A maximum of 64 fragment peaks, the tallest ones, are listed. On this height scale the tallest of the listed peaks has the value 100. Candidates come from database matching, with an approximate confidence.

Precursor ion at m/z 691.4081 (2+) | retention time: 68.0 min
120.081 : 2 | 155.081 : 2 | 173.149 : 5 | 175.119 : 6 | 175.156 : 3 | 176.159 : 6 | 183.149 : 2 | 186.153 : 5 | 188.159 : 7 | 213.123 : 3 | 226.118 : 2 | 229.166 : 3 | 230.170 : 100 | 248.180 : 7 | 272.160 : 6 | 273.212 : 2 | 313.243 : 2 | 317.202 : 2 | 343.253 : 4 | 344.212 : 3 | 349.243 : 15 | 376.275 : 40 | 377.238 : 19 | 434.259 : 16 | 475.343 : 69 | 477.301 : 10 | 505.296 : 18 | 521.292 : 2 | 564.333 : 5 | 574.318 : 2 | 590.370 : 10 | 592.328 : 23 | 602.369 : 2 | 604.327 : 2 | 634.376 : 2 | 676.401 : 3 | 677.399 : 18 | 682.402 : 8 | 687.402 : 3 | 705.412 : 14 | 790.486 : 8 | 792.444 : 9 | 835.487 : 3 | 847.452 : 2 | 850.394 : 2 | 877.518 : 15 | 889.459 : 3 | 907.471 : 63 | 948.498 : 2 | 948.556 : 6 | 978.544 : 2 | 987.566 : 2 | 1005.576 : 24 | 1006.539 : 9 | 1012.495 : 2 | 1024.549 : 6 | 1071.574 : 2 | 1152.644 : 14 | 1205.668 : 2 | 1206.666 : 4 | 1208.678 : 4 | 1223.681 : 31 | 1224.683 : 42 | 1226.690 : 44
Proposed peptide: [TMT6plex]-FGASLSDVK[TMT6plex] (99%)
Modified residues: a TMT 6/10/11-plex tag on the N-terminus and a TMT 6/10/11-plex tag on K9 | Elemental formula: C57[13C]8H106N12[15N]2O18 | Precursor mass error: -0.2 ppm | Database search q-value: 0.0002 | Source protein: Muscle-specific protein 300 kDa (Msp300, M9MRD1) | Location: 4376-4384 | Precursor neutral mass: 1380.802 Da | Order not fixed by the main ion series: none
Ion assignments:
  120.081 immonium F
  230.170 whole tag
  272.160 internal ASL
  349.243 a1
  376.275 y1
  377.238 b1
  434.259 b2
  475.343 y2
  477.301 a3
  505.296 b3
  564.333 a4
  574.318 b4-H2O
  590.370 y3
  592.328 b4
  677.399 y4
  682.402 p-H2O 2+
  687.402 b5-H2O
  705.412 b5
  790.486 y5
  792.444 b6
  877.518 y6
  889.459 b7-H2O
  907.471 b7
  948.556 y7
  978.544 a8
  987.566 y8-H2O
  1005.576 y8
  1006.539 b8

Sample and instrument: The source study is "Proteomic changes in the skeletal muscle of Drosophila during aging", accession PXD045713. The origin of the sample is Drosophila melanogaster. Conditions of this sample: run type: fraction series; strain: w1118; material: thorax (skeletal muscle), male; mixed conditions: age 1 week and 8 weeks; fraction: 1. Protease used: trypsin. Acquired on Orbitrap Fusion with HCD.